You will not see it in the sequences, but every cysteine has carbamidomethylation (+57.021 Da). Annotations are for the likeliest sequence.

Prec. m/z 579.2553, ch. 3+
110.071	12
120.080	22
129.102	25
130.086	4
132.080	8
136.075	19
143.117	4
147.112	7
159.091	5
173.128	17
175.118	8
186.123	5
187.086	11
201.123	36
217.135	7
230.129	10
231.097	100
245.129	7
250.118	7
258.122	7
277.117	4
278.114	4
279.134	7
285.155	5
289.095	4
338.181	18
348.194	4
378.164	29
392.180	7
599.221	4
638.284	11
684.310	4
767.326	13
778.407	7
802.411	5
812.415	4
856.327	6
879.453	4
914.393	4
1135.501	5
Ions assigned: {"imm. H": 110.07, "imm. Y": 136.08, "imm. W": 159.09, "y1": 175.12, "a2": 230.13, "b2": 258.12, "y2": 338.18, "y5": 638.28, "y6": 767.33, "b8": 856.33, "y10-CH4SO": 1135.50}
Leading candidate: AWAAHGM[+15.9949]DIEGQDYR, 85%
Modified residues: oxidation on M7
Backbone bonds with an ion: 6 of 14
Stretches of unproven order: A1-W2, A3-D8, G11-D13

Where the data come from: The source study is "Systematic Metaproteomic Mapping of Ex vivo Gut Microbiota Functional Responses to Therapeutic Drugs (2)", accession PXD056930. The study tests how 312 therapeutic compounds affect the metaproteomes of six ex vivo cultured human gut microbiota, looking at functional redundancy and antimicrobial resistance proteins. This deposit holds two label-free runs from the drug-screen plates. Sample details: organism: human gut metagenome; material: feces (ex vivo cultured gut microbiota). Proteins were digested with trypsin. Acquisition details: instrument Orbitrap Exploris 480, fragmentation HCD.